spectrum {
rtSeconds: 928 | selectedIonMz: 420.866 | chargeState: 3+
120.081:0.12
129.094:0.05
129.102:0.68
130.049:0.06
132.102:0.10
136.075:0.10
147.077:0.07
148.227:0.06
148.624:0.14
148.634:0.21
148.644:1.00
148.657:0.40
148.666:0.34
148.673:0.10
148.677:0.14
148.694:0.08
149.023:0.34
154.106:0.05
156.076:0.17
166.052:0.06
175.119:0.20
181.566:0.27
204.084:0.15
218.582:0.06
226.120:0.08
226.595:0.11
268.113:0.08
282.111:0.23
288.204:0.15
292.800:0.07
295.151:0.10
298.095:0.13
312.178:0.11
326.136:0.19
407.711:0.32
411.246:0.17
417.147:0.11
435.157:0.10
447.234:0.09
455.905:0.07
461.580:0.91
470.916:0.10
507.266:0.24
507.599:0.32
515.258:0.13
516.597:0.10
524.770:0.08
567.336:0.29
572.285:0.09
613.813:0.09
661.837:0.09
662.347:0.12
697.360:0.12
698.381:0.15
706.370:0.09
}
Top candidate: HC[Carbamidomethyl]HQMGVVHR
Assignment confidence: 0.99
Mods: carbamidomethylation on C2; Chemical formula: C51H81N21O13S2; Theoretical neutral mass: 1259.5764 Da; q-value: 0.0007; Neutral mass: 1259.576 Da
Fragment ions: y_1 = 175.119 | y_2 = 312.178 | y_3 = 411.246 | y_5 = 567.336 | y_6 = 698.381 | b_2 = 298.095 | b_3 = 435.157 | b_4++ = 282.111 | y_2-NH3 = 295.151 | b_3-H2O = 417.147

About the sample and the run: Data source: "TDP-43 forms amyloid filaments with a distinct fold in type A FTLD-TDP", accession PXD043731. Organism: Homo sapiens. enzyme=chymotrypsin. Spectra were recorded on Orbitrap Eclipse using HCD fragmentation.